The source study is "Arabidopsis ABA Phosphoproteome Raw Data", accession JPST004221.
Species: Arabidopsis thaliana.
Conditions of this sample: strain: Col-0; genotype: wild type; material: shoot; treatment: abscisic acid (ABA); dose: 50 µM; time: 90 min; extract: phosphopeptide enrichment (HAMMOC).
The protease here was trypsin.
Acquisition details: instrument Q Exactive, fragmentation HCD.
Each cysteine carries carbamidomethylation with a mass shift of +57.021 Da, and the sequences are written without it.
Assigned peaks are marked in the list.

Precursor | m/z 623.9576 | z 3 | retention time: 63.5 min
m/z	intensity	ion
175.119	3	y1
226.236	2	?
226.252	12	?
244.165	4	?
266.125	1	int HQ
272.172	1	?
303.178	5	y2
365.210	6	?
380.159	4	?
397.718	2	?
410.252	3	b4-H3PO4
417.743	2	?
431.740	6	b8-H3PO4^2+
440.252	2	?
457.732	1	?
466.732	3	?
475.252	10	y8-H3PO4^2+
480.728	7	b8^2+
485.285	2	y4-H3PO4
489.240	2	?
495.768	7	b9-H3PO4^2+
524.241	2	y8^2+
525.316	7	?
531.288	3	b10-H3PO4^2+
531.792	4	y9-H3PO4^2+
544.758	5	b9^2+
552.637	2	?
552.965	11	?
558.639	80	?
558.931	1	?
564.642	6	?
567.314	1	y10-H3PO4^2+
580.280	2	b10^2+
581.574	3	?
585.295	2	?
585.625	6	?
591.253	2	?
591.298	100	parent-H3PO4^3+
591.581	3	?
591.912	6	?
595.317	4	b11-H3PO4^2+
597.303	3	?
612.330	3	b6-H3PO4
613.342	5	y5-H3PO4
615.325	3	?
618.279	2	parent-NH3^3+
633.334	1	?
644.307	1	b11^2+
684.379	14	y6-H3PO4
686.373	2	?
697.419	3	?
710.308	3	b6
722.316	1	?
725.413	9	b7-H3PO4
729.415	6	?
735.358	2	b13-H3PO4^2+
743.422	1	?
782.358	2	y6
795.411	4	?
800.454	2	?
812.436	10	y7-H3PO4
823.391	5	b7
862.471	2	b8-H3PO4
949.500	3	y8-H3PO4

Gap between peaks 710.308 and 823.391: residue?
Difference 113.083, in line with leucine or isoleucine (L/I) (residue mass 113.084).

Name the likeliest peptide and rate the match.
{"RALS[Phospho]MAIHQAQLS[Phospho]QR": "very high, 99%"}